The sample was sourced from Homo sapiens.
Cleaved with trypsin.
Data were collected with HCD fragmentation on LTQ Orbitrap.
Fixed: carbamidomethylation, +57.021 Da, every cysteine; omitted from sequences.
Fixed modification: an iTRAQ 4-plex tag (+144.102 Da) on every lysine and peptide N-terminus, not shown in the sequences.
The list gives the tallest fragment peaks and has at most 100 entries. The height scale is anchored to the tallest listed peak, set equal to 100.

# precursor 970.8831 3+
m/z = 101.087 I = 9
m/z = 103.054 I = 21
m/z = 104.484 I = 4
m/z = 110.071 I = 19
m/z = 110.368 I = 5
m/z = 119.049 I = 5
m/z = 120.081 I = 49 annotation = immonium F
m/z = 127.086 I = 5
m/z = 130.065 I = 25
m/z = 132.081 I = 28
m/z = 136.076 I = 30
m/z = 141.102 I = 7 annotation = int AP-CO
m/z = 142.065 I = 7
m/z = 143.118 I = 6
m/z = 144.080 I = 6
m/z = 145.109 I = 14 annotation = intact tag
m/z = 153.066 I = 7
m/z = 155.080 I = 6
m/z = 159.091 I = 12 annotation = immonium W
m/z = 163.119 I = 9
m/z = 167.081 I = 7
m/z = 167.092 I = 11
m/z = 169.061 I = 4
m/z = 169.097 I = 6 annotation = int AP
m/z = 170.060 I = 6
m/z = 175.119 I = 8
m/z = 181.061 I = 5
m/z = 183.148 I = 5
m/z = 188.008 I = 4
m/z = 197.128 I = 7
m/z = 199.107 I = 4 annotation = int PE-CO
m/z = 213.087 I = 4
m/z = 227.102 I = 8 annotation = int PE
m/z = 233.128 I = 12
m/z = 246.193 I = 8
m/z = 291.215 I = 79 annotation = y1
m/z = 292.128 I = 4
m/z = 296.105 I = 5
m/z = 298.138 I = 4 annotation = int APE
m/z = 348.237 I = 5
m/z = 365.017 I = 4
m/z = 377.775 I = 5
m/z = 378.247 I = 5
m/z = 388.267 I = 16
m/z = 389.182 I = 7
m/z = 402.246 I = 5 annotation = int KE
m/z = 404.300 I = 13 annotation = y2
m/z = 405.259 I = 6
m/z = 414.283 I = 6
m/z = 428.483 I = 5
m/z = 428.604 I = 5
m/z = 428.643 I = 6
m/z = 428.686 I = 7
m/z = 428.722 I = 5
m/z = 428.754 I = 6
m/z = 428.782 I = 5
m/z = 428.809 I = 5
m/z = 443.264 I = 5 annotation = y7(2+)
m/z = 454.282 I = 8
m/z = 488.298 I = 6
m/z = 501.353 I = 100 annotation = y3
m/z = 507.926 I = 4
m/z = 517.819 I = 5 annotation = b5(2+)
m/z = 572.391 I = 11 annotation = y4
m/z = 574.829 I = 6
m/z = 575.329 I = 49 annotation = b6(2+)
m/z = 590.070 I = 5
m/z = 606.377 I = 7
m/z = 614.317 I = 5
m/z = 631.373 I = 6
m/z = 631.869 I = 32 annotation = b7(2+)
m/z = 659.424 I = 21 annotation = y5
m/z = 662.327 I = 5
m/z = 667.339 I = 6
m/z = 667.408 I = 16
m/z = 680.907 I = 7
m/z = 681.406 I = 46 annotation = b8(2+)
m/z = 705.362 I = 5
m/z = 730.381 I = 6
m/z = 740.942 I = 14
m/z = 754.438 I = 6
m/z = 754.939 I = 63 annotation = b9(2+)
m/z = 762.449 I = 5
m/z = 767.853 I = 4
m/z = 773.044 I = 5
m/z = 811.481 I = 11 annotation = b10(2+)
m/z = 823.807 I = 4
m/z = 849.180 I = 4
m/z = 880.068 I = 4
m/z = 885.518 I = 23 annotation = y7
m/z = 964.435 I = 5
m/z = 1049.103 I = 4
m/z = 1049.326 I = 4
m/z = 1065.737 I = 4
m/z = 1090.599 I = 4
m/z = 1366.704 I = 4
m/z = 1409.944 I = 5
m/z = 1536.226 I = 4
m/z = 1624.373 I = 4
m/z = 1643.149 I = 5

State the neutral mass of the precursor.
2909.627 Da, the result of (m/z minus 1.00728) times 3.

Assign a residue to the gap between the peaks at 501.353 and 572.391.
The separation is 71.038, consistent with alanine (A) at residue mass 71.037.

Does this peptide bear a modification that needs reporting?
Negative.

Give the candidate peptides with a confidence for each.
ESKKEDLVFIFWAPESAPLK, probability 0.99

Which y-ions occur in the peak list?
y1, y2, y3, y4, y5 and y7.